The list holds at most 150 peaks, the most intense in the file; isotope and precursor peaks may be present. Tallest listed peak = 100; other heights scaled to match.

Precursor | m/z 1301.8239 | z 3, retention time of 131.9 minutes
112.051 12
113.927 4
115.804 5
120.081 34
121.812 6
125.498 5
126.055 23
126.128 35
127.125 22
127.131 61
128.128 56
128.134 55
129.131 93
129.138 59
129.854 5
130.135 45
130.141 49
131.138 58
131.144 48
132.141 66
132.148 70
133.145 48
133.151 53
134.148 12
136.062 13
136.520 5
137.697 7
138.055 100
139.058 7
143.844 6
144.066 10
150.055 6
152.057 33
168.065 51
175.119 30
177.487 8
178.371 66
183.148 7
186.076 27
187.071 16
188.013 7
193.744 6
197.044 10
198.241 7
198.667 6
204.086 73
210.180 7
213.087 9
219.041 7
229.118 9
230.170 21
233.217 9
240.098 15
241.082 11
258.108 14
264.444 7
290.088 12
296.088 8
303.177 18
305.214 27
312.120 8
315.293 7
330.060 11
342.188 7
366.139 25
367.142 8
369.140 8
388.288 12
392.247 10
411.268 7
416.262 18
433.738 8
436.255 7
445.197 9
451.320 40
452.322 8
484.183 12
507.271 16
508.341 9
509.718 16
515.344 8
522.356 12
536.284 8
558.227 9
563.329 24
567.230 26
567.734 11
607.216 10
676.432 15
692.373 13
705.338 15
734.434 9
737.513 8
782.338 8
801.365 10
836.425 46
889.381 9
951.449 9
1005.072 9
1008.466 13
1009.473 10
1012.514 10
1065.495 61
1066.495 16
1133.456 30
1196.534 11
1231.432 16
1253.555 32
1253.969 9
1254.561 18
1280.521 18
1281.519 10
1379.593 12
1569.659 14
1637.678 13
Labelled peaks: y1 at 175.119, y2 at 303.177, y3 at 416.262, y4 at 563.329, y5 at 692.373, y7 at 836.425, y8 at 951.449, y9 at 1008.466, y10 at 1065.495, y11 at 1196.534, y12 at 1253.555, y16 at 1569.659, b1 at 392.247, b2 at 507.271, b4-H3PO4 at 705.338, b8-H3PO4 at 1231.432, internal EAG-H2O at 240.098, internal EAG at 258.108, immonium F at 120.081, cleaved tag at 305.214, reporter at 126.128, reporter at 127.125, reporter at 127.131, reporter at 128.128, reporter at 128.134, reporter at 129.131, reporter at 129.138, reporter at 130.135, reporter at 130.141, reporter at 131.138, reporter at 131.144, reporter at 132.141, reporter at 132.148, reporter at 133.145, reporter at 133.151, reporter at 134.148, y9 M+1 at 1009.473, y10 M+1 at 1066.495, y12 M+1 at 1254.561
Best match: [TMTpro]-SDDT[Phospho]S[Phospho]DEDFVEEAGEEDGGSDGMGGDGSEFLQR
Certainty: confident
Other candidates: none found
Modified residues: a TMTpro tag on the N-terminus, phosphorylation on T4 and phosphorylation on S5
Calculated monoisotopic mass: 3902.4472 Da
Error: +0.7 ppm
Cleavages seen: 14 of 32
Protein match: Protein HEXIM1 (Hexim1, Q8R409)
Location: 230-262
Species: Mus musculus
Neutral mass: 3902.450 Da

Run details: Sample: Mus musculus. Mouse pancreas tissue from a KRAS G12D PanIN model was analysed to study the role of BCKDK and BCKDH complex loss in pancreatic neoplasia. Phosphopeptides were enriched and quantified with TMT 16-plex labelling. Protein digestion was performed with trypsin. Instrument and fragmentation method: Orbitrap Fusion Lumos, HCD.